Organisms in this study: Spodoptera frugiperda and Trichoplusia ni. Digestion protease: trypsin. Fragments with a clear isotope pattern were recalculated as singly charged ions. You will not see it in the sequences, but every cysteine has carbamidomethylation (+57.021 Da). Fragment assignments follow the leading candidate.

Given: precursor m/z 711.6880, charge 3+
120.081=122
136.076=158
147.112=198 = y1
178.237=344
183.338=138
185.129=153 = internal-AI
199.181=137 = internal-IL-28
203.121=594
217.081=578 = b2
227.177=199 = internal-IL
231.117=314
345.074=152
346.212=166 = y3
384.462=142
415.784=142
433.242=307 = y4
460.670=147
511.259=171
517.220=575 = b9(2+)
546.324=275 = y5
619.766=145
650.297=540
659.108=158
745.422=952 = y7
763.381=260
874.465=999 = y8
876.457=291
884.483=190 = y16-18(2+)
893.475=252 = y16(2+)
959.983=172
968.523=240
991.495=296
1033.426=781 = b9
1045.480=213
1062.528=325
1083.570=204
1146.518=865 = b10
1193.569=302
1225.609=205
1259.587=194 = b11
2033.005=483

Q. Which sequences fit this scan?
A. TN[Deamidated]MEDDRVAILEAQLSQAK, probability 98%

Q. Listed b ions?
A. b2, b9, b10 and b11.

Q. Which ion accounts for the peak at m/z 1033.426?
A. Identity of m/z 1033.426: b9 - the first 9 residues (TNMEDDRVA), charge 1+.

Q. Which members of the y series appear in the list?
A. y1, y3, y4, y5, y7, y8 and y16.

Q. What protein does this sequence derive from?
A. Tropomyosin-1, isoforms 33/34 isoform X5 (LOC118273938, A0A9R0ENM7, Spodoptera frugiperda), residues 259 to 277 (not unique: other genes encoding it, 1).